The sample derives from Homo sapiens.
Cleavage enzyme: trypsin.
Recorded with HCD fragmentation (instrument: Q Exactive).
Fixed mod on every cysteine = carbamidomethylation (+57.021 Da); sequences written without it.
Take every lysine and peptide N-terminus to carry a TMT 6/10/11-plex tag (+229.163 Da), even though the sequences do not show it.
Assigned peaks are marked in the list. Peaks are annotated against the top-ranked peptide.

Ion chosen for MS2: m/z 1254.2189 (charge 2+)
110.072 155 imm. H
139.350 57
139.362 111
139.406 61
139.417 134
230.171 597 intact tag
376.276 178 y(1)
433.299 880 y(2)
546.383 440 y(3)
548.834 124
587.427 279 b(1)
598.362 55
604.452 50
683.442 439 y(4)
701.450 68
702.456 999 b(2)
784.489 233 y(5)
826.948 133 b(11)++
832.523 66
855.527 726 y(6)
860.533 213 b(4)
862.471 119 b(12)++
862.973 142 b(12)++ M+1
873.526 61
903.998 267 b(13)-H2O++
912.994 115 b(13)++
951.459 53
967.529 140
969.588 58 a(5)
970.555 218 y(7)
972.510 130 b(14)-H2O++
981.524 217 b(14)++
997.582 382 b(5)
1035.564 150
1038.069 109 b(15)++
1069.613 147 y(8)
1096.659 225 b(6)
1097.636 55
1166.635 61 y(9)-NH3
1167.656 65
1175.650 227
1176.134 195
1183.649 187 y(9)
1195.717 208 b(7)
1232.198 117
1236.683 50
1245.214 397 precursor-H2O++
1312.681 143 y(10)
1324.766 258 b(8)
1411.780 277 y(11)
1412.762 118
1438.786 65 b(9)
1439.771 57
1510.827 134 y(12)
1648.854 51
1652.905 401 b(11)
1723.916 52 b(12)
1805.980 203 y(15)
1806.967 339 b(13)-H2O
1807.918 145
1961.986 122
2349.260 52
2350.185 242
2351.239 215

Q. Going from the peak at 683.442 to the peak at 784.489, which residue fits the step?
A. The gap equals 101.047 and corresponds to threonine (T), which has a residue mass of 101.048.

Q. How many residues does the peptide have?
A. It contains 17 residues.

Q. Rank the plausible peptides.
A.
  KDGTHVVENVDATHIGK (0.99)

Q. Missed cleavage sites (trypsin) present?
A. 1, namely after K1.

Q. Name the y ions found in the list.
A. y1, y2, y3, y4, y5, y6, y7, y8, y9, y10, y11, y12 and y15.